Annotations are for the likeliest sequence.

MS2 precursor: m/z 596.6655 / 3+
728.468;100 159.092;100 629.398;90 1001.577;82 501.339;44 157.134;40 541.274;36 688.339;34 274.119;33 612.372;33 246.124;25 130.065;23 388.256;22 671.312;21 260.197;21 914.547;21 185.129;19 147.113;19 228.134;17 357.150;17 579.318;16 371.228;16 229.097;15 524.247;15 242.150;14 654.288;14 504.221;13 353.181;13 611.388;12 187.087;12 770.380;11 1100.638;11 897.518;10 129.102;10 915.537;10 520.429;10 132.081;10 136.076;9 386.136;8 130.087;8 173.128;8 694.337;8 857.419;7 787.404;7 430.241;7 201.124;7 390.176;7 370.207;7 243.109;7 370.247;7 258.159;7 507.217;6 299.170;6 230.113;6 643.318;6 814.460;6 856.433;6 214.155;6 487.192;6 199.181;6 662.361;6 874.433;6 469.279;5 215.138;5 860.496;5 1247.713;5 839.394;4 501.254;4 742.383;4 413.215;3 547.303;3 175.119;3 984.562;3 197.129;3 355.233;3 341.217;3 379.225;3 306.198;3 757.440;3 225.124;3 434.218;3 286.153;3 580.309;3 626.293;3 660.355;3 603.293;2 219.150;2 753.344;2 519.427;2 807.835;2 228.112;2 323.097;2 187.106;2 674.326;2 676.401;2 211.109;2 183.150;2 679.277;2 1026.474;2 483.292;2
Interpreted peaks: 147.113 [y1 +K]; 260.197 [y2 +L]; 388.256 [y3 +Q]; 501.339 [y4 +L]; 629.398 [y5 +Q]; 728.468 [y6 +V]; 914.547 [y7 +W]; 1001.577 [y8 +S]; 1100.638 [y9 +V]; 1247.713 [y10 +F]; 185.129 [b2 +AL]; 299.170 [b3 +N]; 413.215 [b4 +N]; 541.274 [b5 +Q]; 688.339 [b6 +F]; 787.404 [b7 +V]; 874.433 [b8 +S]; 129.102 [y1-H2O]; 130.087 [y1-NH3]; 370.247 [y3-H2O]; 371.228 [y3-NH3]; 612.372 [y5-NH3]; 897.518 [y7-NH3]; 984.562 [y8-NH3]; 524.247 [b5-NH3]; 671.312 [b6-NH3]; 770.380 [b7-NH3]; 856.433 [b8-H2O]; 857.419 [b8-NH3]; 157.134 [a2]; 187.106 [internal VS]; 214.155 [internal QL-CO]; 228.134 [internal LN]; 242.150 [internal QL]; 243.109 [internal NQ]; 246.124 [internal SW-CO]; 258.159 [internal WV-CO]; 274.119 [internal SW]; 286.153 [internal WV]; 341.217 [internal VQL]; 355.233 [internal LQL]; 357.150 [internal NNQ]; 370.207 [internal QLQ]; 390.176 [internal NQF]; 469.279 [internal VQLQ]; 483.292 [internal QLQL]; 504.221 [internal NNQF]; 159.092 [W immonium]
ID: ALNNQFVSWVQLQLK (99%)
Modifications: none | Chemical formula: C83H130N22O22 | Error: +0.9 ppm | Intensity explained: 76% | Backbone bonds with an ion: 13 of 14 | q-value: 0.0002 | Order not fixed by the main ion series: A1-L2

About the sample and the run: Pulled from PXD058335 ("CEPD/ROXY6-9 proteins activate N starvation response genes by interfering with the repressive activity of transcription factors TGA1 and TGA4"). The specimen is from Arabidopsis thaliana. Sample conditions: strain: Col-0; material: root; treatment: biotin 150 µM, 1 h; extract: streptavidin pull-down of biotinylated proteins. Enzyme: trypsin. Recorded on Q Exactive HF. Fragments with a clear isotope pattern were recalculated as singly charged ions.